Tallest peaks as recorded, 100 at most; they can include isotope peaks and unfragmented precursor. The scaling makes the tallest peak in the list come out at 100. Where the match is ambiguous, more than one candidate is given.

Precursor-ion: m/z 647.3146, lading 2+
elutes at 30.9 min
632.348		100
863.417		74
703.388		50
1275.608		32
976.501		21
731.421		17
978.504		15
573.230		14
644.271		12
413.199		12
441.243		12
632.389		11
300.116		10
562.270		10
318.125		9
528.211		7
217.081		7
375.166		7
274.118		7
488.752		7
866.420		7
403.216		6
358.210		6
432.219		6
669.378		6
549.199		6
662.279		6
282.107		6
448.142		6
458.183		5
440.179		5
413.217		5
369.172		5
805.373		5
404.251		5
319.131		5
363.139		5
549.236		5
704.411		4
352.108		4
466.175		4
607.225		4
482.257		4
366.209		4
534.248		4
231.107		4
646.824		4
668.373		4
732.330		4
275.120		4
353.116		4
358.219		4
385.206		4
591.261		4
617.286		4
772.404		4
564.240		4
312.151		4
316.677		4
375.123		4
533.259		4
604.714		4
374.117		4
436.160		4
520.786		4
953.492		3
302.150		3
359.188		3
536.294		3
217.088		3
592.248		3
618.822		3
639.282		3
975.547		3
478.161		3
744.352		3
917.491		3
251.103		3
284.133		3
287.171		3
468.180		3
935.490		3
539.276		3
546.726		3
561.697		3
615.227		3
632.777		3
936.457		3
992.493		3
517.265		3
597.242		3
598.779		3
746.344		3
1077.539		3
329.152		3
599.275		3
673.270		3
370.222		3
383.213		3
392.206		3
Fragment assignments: 632.348 [y6] | 863.417 [y8] | 703.388 [y7] | 976.501 [y9] | 573.230 [b5-H2O] | 644.271 [b6-H2O] | 413.199 [b4-H2O] | 300.116 [b3-H2O] | 318.125 [b3] | 217.081 [b2] | 375.166 [TIC(cam) internal] | 488.752 [y9^2+] | 662.279 [b6] | 316.677 [y6^2+] | 539.276 [y10^2+] | 1077.539 [y10]
Best candidate: TDTIC(cam)APGGVFR (prob. 0.85)
PTMs: carbamidomethylation on C5
Formula: C55H88N16O18S
Share of listed intensity explained: 45%
Protein's organism: Caulobacter vibrioides
Measured neutral mass: 1292.615 Da
Specificity: one end was not made by the enzyme
Order not fixed by the main ion series: T1-D2, P7-R12

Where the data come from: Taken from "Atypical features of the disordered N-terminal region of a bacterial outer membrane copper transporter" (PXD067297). Derived from Caulobacter vibrioides NA1000. Digestion protease: trypsin. Data acquired on timsTOF Pro.